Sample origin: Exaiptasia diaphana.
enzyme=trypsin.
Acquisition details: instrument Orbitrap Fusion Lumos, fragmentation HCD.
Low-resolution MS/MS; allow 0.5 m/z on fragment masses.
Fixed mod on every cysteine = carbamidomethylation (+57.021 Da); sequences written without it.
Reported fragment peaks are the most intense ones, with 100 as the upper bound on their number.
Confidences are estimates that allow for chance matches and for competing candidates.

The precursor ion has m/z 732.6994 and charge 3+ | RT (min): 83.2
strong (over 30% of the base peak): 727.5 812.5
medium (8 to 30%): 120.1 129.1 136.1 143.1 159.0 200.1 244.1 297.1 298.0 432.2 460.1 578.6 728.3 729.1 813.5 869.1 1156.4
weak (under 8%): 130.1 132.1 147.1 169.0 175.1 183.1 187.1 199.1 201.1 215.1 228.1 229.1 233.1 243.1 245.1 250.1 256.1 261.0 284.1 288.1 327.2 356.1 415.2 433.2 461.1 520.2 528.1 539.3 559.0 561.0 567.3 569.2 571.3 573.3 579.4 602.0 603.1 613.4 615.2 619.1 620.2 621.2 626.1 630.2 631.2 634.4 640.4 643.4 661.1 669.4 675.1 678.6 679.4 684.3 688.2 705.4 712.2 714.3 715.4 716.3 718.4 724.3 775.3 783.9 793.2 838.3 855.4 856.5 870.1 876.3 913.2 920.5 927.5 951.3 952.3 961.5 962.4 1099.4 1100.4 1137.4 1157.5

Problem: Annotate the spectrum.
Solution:
727.5  y12++ or y5
812.5  y14++
297.1  b3
460.1  b4
432.2  a4
136.1  Imm-Y
869.1  y15++
120.1  Imm-F
1156.4  y9
578.6  y9++
573.3  b5
1157.5  y9 isotope
183.1  b2
175.1  y1
461.1  b4 isotope
855.4  y6

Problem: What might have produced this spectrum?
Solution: [-17.0265]-QANYLGLPAEGPFKPEYYR (prob. 0.99)

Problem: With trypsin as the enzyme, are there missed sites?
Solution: Zero.

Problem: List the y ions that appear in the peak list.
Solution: y1, y6, y9, y14 and y15.